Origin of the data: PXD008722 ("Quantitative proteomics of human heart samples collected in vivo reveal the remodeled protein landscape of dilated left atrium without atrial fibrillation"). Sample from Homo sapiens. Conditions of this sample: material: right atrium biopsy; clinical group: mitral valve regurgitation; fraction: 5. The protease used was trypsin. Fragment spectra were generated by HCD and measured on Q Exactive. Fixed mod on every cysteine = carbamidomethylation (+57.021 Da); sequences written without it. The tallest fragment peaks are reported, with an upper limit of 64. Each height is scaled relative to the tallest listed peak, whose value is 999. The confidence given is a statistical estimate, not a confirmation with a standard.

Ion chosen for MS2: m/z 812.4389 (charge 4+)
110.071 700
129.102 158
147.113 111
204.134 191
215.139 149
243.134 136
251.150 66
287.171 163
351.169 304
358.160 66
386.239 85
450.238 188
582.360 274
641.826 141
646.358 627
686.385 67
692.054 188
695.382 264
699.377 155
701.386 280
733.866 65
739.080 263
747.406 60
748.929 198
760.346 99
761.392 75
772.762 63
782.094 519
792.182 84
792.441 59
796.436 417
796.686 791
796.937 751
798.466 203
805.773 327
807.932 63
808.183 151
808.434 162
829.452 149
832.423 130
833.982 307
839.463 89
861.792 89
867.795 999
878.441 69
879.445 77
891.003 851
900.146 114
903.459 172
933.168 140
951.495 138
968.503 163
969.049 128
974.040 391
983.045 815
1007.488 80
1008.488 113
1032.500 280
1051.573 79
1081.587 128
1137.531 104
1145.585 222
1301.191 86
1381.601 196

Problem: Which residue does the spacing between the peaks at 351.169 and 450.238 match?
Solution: The peaks are 99.069 apart, matching valine (V) with residue mass 99.068.

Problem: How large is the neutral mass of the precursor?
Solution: It comes to 3245.726 Da, via (m/z − 1.00728) × 4.

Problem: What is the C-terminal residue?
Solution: K (lysine).

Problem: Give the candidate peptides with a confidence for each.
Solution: INRVTDRNITLSLVANPSHLEAADPVVM[Oxidation]GK 0.99

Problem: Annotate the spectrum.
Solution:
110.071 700 immonium H
129.102 158 y1-H2O
147.113 111 y1
204.134 191 y2
215.139 149 int IT
243.134 136 int LE
251.150 66 int HL
287.171 163 y3-CH4SO
351.169 304 y3
358.160 66 none
386.239 85 y4-CH4SO
450.238 188 y4
582.360 274 y6-CH4SO
641.826 141 y12(2+)
646.358 627 y6
686.385 67 none
692.054 188 none
695.382 264 none
699.377 155 b6
701.386 280 b19(3+)
733.866 65 y14(2+)
739.080 263 b20(3+)
747.406 60 none
748.929 198 b13(2+)
760.346 99 none
761.392 75 y7
772.762 63 none
782.094 519 b21(3+)
792.182 84 none
792.441 59 none
796.436 417 precursor-CH4SO(4+)
796.686 791 precursor-CH4SO(4+) isotope
796.937 751 precursor-CH4SO(4+) 2nd isotope
798.466 203 b14(2+)
805.773 327 b22(3+)
807.932 63 precursor-H2O(4+)
808.183 151 precursor-NH3(4+)
808.434 162 precursor-NH3(4+) isotope
829.452 149 b23(3+)
832.423 130 y8
833.982 307 b15(2+)
839.463 89 y9-CH4SO
861.792 89 none
867.795 999 b24(3+)
878.441 69 none
879.445 77 none
891.003 851 b16(2+)
900.146 114 b25(3+)
903.459 172 y9
933.168 140 b26(3+)
951.495 138 none
968.503 163 y10-CH4SO
969.049 128 none
974.040 391 b18-H2O(2+)
983.045 815 b18(2+)
1007.488 80 none
1008.488 113 none
1032.500 280 y10
1051.573 79 b19(2+)
1081.587 128 y11-CH4SO
1137.531 104 none
1145.585 222 y11
1301.191 86 b24(2+)
1381.601 196 none